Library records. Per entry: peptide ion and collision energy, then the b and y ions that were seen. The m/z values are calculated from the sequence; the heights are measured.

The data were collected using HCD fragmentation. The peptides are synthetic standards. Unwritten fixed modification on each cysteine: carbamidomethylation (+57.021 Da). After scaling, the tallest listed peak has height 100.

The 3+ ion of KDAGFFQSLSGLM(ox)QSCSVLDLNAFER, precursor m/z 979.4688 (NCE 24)
175.119	17	y1
304.162	8	y2
451.230	17	y3
519.256	17	b5
522.267	25	y4
636.310	33	y5
666.325	17	b6
699.840	8	b13(2+)
749.394	33	y6
794.383	25	b7
807.385	17	b15(2+)
864.421	75	y7
881.415	17	b8
971.953	25	y17(2+)
977.505	100	y8
994.499	25	b9
1076.573	25	y9
1081.531	17	b10
1094.506	17	b20(2+)
1138.553	17	b11
1163.605	33	y10
1251.637	25	b12
1323.636	25	y11
1398.672	8	b13
1410.668	17	y12

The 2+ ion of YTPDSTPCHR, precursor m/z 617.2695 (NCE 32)
175.119	6	y1
265.118	11	b2
312.178	2	y2
379.174	4	y6(2+)
436.688	4	y7(2+)
472.209	1	y3
485.214	100	y8(2+)
535.738	7	y9(2+)
569.261	47	y4
670.309	9	y5
757.341	34	y6
872.368	23	y7
969.421	64	y8

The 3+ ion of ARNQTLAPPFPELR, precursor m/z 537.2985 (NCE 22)
257.653	1	y4(2+)
286.151	1	b5(2+)
288.203	2	y2
342.693	3	b6(2+)
378.212	7	b7(2+)
379.713	2	y6(2+)
426.738	6	b8(2+)
428.240	100	y7(2+)
463.758	3	y8(2+)
475.264	1	b9(2+)
514.298	5	y4
571.295	2	b5
661.367	1	y5
684.379	6	b6
755.416	37	b7
758.420	13	y6
855.472	15	y7
926.509	2	y8

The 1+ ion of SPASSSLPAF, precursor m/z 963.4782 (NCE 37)
166.086	5	y1
185.092	45	b2
237.123	12	y2
256.129	100	b3
334.176	43	y3
343.161	58	b4
430.193	11	b5
517.225	6	b6
630.309	3	b7

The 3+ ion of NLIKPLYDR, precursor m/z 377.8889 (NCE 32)
175.119	53	y1
227.108	6	y3(2+)
228.134	6	b2
290.146	41	y2
332.177	32	y5(2+)
341.218	1	b3
396.224	28	y6(2+)
453.209	71	y3
566.293	16	y4
663.346	100	y5
791.441	4	y6

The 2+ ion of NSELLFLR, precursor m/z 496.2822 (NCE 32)
175.119	34	y1
202.082	40	b2
288.203	17	y2
331.125	28	b3
435.271	63	y3
444.209	4	b4
548.355	100	y4
661.440	94	y5
790.482	66	y6
877.514	20	y7

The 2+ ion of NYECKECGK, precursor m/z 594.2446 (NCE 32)
147.113	28	y1
204.134	14	y2
278.114	32	b2
364.165	41	y3
391.170	12	y6(2+)
407.156	17	b3
455.691	12	y7(2+)
493.208	23	y4
537.223	51	y8(2+)
621.302	18	y5
781.333	56	y6
824.324	6	b6
910.376	100	y7
1073.439	12	y8

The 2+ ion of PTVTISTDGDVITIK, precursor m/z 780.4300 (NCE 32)
147.113	12	y1
199.108	50	b2
260.197	9	y2
298.176	24	b3
361.245	36	y3
399.224	43	b4
474.329	23	y4
512.308	7	b5
573.397	21	y5
581.322	5	y11(2+)
599.340	4	b6
745.445	20	y7
815.415	3	b8
860.472	15	y8
961.520	28	y9
987.463	10	b10
1048.552	100	y10
1086.531	5	b11
1161.636	37	y11
1199.615	1	b12
1262.684	48	y12
1361.752	19	y13
1462.800	7	y14

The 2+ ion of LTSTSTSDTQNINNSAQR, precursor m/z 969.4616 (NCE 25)
175.119	16	y1
215.139	11	b2
302.171	3	b3
303.178	19	y2
374.215	17	y3
403.219	5	b4
461.247	29	y4
490.251	3	b5
573.286	10	y10(2+)
575.290	26	y5
591.298	5	b6
678.330	4	b7
689.333	100	y6
724.840	4	y13(2+)
768.356	10	y14(2+)
793.357	15	b8
802.417	26	y7
818.880	13	y15(2+)
862.396	32	y16(2+)
894.405	9	b9
912.920	11	y17(2+)
916.460	62	y8
1022.464	11	b10
1044.518	33	y9
1136.507	10	b11
1145.566	43	y10
1249.591	20	b12
1260.593	46	y11
1347.625	69	y12
1363.634	4	b13
1448.672	41	y13
1477.677	5	b14
1535.704	35	y14
1564.708	3	b15
1636.752	4	y15
1723.784	7	y16
1763.804	3	b17

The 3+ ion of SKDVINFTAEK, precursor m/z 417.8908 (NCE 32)
147.113	68	y1
166.084	1	b3(2+)
216.134	26	b2
224.624	3	y4(2+)
276.155	44	y2
298.158	3	y5(2+)
331.161	36	b3
347.193	83	y3
430.230	100	b4
448.240	65	y4
543.314	19	b5
595.309	39	y5
657.357	11	b6
709.352	39	y6

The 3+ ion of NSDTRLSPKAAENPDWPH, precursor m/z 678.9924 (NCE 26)
156.077	49	y1
202.082	7	b2
253.130	100	y2
317.109	2	b3
326.148	4	y5(2+)
383.169	2	y6(2+)
387.691	2	b7(2+)
436.217	2	b8(2+)
439.209	21	y3
500.265	5	b9(2+)
518.728	1	y9(2+)
535.783	26	b10(2+)
554.236	4	y4
571.302	17	b11(2+)
631.302	8	y11(2+)
635.823	21	b12(2+)
651.289	48	y5
674.818	2	y12(2+)
687.342	8	b6
692.844	29	b13(2+)
741.371	3	b14(2+)
765.331	19	y6
774.374	41	b7
798.884	71	b15(2+)
891.924	45	b16(2+)
894.374	10	y7
917.448	5	y16(2+)
940.450	9	b17(2+)
960.964	2	y17(2+)
965.411	13	y8
999.522	8	b9
1036.448	15	y9
1070.559	3	b10

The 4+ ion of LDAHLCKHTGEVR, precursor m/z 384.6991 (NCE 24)
175.119	1	y1
229.118	2	b2
274.187	7	y2
281.153	1	y5(2+)
349.683	6	y6(2+)
412.880	18	y10(3+)
436.559	18	y11(3+)
460.251	7	y4
474.902	100	y12(3+)
493.745	6	y8(2+)
550.298	12	b5
561.299	10	y5
618.817	4	y10(2+)
698.358	3	y6

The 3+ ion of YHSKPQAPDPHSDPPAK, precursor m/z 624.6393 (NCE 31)
147.113	7	y1
301.130	34	b2
315.203	5	y3
376.190	5	y7(2+)
388.162	6	b3
406.706	2	b7(2+)
412.255	100	y4
424.717	33	y8(2+)
512.746	5	b9(2+)
516.257	7	b4
530.757	1	y10(2+)
614.314	6	y6
630.304	2	y12(2+)
678.831	11	y13(2+)
730.831	25	b13(2+)
742.878	1	y14(2+)
751.373	1	y7
779.358	2	b14(2+)
786.394	8	y15(2+)
812.405	7	b7
848.426	9	y8
863.403	2	b16(2+)
1024.485	32	b9
1060.506	4	y10